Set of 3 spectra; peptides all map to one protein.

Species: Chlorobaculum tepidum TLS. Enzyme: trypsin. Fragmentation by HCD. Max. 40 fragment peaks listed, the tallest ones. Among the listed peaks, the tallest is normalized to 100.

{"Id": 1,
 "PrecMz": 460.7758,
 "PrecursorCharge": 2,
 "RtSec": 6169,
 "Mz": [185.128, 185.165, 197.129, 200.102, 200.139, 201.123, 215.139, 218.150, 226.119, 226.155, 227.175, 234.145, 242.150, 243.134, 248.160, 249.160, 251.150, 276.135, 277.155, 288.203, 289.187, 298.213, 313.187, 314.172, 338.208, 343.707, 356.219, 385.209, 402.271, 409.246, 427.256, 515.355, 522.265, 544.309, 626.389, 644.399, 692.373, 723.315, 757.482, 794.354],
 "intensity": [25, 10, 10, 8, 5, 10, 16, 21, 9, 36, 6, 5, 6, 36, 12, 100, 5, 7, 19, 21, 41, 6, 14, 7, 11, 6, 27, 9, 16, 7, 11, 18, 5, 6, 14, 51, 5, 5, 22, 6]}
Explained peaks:
| m/z | ion |
|---|---|
| 249.160 | a2 |
| 644.399 | y6 |
| 289.187 | y3 |
| 243.134 | int(LE) |
| 356.219 | int(LEL) |
| 185.128 | int(IA) |
| 757.482 | y7 |
| 218.150 | y2 |
| 277.155 | b2 |
| 515.355 | y5 |
| 215.139 | int(LE-CO) |
| 402.271 | y4 |
| 626.389 | y6-H2O |
| 338.208 | int(LEL-H2O) |
| 427.256 | int(ELIA) |
| 201.123 | y2-NH3 |
| 227.175 | int(LI) |
| 298.213 | int(LIA) |
| 200.139 | y2-H2O |
Possible identities:
* YLELIAAK	99%

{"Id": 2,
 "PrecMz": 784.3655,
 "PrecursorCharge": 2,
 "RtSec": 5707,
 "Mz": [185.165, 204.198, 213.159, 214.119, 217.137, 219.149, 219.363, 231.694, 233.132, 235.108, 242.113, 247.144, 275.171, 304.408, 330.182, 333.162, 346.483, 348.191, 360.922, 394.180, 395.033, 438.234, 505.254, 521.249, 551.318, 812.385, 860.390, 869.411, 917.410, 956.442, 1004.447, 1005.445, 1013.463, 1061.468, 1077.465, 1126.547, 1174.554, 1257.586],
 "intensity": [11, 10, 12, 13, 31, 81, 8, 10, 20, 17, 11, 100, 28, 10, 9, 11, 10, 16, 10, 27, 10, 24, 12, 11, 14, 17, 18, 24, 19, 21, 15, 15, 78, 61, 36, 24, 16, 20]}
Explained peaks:
| m/z | ion |
|---|---|
| 247.144 | b2 |
| 219.149 | a2 |
| 1061.468 | y10 |
| 394.180 | b3 |
| 1257.586 | y12-CH4SO |
| 917.410 | y8 |
| 860.390 | y7 |
| 1174.554 | y11 |
| 1005.445 | y9 isotope |
| 1004.447 | y9 |
| 505.254 | y4 |
| 242.113 | int(SGP) |
| 330.182 | b3-CH4SO |
Possible identities:
* FVM[Oxidation]IGSGPEEAQMR	99%

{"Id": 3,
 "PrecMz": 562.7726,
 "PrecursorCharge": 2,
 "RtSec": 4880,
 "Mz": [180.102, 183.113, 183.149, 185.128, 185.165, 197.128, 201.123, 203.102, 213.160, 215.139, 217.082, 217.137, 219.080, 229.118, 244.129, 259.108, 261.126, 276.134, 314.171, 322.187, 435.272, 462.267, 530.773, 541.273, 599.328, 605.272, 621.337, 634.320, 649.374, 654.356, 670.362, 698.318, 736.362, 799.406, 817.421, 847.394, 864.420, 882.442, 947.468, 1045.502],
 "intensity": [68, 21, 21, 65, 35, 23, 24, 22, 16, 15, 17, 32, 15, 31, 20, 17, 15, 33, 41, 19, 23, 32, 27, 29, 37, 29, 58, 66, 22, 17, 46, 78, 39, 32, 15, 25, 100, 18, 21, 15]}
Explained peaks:
| m/z | ion |
|---|---|
| 864.420 | y7 |
| 621.337 | y5 |
| 736.362 | y6 |
| 530.773 | prec-CH4SO^2 |
| 847.394 | y7-NH3 |
| 197.128 | b2-CH4SO |
| 435.272 | y3 |
| 322.187 | y2 |
| 261.126 | b2 |
Possible identities:
* LM[Oxidation]QDGELFR	99%
Probable co-eluting peptide: IDM[Oxidation]SEYMEAHTVSR, 3+, precursor 562.25. Ions: b2 229.118, y4 462.267, y5 599.328, y6 670.362, y7 799.406

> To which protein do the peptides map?
Glycosyl transferase (CT1882, Q8KBA7).

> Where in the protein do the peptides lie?
FVMIGSGPEEAQMR (233-246), LMQDGELFR (332-340), YLELIAAK (366-373).

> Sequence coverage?
Covered: 31 of 376 residues = 8%.